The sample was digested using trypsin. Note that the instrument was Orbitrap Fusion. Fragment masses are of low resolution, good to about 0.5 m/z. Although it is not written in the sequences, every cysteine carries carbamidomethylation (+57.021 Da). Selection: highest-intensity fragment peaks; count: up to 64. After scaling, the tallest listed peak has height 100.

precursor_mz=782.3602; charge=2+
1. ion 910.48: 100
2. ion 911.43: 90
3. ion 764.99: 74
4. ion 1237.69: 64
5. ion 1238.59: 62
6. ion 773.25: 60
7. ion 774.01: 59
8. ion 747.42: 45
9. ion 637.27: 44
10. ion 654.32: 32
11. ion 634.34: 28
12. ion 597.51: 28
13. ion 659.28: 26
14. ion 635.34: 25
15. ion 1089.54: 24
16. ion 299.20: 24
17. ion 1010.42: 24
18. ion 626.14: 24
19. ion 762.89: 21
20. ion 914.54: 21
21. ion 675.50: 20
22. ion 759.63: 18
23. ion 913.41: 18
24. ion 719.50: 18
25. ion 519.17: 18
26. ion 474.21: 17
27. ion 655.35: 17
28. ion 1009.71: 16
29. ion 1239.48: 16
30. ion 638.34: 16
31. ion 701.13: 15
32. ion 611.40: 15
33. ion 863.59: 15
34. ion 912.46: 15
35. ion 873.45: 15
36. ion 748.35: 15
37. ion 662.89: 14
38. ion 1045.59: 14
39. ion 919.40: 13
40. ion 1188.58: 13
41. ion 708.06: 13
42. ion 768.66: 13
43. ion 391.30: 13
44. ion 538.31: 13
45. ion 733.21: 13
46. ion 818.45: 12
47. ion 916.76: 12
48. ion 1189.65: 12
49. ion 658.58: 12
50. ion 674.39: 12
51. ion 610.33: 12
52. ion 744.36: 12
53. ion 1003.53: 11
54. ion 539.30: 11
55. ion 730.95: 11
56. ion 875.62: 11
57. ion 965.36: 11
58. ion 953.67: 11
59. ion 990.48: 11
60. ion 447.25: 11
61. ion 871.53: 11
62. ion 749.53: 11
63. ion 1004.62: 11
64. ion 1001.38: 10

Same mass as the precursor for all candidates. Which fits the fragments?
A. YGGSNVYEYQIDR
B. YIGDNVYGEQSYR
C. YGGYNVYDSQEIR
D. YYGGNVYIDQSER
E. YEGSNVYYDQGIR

Answer: D (YYGGNVYIDQSER).

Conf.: high
Peak labels: y7 910.48, y11 1237.69, y11 13C 1238.59, p-H2O^2 773.25, y6 747.42, b6-NH3 637.27, b6 654.32, y5 634.34, a2 299.20, b8-NH3 913.41, y4 519.17, b6 13C 655.35, b6-NH3 13C 638.34, y6 13C 748.35, b9 1045.59, y3 391.30, b5-NH3 538.31